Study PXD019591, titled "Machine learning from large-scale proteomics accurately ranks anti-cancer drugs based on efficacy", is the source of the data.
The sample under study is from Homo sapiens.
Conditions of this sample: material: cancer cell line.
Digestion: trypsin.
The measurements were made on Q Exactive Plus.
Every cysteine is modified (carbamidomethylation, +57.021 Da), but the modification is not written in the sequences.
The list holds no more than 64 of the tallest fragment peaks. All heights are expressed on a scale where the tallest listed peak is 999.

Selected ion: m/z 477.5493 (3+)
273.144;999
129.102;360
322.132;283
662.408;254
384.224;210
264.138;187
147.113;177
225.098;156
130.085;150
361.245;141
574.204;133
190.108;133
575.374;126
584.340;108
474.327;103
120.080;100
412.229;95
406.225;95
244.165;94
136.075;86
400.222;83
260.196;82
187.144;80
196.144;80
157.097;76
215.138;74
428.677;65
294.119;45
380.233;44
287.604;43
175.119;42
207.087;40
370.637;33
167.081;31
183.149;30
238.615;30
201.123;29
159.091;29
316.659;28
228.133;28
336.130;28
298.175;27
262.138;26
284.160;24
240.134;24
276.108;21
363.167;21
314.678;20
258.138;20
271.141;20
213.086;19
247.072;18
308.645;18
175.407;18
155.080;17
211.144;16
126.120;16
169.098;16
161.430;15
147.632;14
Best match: HSS(ph)IS(ph)PSTLTLK
Estimated confidence: good
Competing matches: HS(ph)SIS(ph)PSTLTLK [speculative]
These differ only in where the modification sits.
Modifications: phosphorylation on S3 and phosphorylation on S5; Theoretical neutral mass: 1429.6255 Da; Error: +0.4 ppm; Source protein: Cyclin-dependent kinase 13 (CDK13, Q14004); Neutral mass: 1429.626 Da
Fragment annotation, taking the likeliest candidate: y1-H2O 129.10, y1-NH3 130.09, y1 147.11, b2-H2O 207.09, b2 225.10, y2 260.20, b5-H3PO4++ 287.60, b3-H3PO4 294.12, b6-H3PO4++ 336.13, y3 361.25, y7++ 380.23, y4 474.33, b5-H3PO4 574.20, y5 575.37, y6 662.41